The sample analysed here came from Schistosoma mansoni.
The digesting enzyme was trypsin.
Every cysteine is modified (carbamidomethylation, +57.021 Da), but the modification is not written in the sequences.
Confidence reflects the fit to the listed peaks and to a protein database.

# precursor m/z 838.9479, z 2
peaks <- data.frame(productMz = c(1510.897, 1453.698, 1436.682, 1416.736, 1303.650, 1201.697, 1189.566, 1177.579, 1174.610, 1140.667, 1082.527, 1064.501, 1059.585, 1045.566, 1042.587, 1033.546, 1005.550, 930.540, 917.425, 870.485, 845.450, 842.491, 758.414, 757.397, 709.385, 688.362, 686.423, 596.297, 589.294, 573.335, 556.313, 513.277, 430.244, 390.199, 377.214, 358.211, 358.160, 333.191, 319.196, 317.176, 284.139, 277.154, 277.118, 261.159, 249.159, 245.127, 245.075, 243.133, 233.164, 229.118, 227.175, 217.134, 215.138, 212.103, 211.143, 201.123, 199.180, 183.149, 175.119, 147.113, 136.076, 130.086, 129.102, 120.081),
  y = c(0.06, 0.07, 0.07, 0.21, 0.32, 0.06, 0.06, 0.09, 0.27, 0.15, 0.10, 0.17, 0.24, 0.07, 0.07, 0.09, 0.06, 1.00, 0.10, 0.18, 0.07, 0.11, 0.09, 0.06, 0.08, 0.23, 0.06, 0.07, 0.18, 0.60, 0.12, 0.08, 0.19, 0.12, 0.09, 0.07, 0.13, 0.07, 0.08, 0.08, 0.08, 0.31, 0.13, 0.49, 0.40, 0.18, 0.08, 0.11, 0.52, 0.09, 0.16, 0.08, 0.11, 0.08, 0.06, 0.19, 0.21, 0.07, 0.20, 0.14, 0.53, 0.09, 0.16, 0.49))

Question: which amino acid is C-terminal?
That is arginine (R).

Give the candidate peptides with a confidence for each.
IFLEDEPFIPLTSR - 99%

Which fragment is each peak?
175.119 [y1], 573.335 [y5], 686.423 [y6], 930.540 [y8], 1059.585 [y9], 1174.610 [y10], 1303.650 [y11], 1416.736 [y12], 261.159 [b2], 245.127 [y2-17], 556.313 [y5-17], 233.164 [a2], 183.149 [int(IP-28)], 211.143 [int(IP)], 215.138 [int(LT)], 243.133 [int(LE)], 245.075 [int(ED)], 358.160 [int(LED)], 358.211 [int(PFI)], 390.199 [int(FLE)], 120.081 [immonium F]

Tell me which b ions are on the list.
b2.

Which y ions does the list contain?
y1, y5, y6, y8, y9, y10, y11 and y12.